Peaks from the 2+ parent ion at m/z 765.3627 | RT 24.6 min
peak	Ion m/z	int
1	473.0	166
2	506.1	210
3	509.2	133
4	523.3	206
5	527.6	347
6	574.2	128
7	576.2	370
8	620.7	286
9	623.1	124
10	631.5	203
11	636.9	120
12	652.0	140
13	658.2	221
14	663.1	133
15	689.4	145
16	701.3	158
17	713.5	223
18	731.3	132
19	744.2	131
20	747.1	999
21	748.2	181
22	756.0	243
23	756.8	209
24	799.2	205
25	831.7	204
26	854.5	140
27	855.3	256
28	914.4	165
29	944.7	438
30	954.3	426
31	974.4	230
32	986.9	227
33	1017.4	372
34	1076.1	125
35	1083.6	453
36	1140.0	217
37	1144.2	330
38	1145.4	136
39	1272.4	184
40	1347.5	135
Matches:
#1 EKQTEDYISGRFG - probable
Molecular formula: C66H100N18O24 | Calculated monoisotopic mass: 1528.7158 Da | Precursor mass error: -3.2 ppm | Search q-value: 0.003 | From protein: Phosphate ABC transporter ATP-binding protein (PhoT family) (C8U37_106144, A0A2T5IMF9)
Matched peaks: y5+ = 523.3, y7+ = 799.2, y8+ = 914.4, y10+ = 1144.2, y11+ = 1272.4, y11++ = 636.9, b6+ = 731.3, b10++ = 576.2, y5-NH3+ = 506.1

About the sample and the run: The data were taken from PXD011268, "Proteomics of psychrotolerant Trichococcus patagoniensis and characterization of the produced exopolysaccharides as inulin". Sample organism: Trichococcus patagoniensis. Conditions of this sample: strain: DSM 18806T; material: cells; treatment: growth at 30 °C; extract: French press lysate, in-gel tryptic digest; fraction: gel slice c. The digestion used trypsin. These are CID spectra acquired on LTQ Orbitrap. Expect fragment mass errors of up to 0.5 m/z.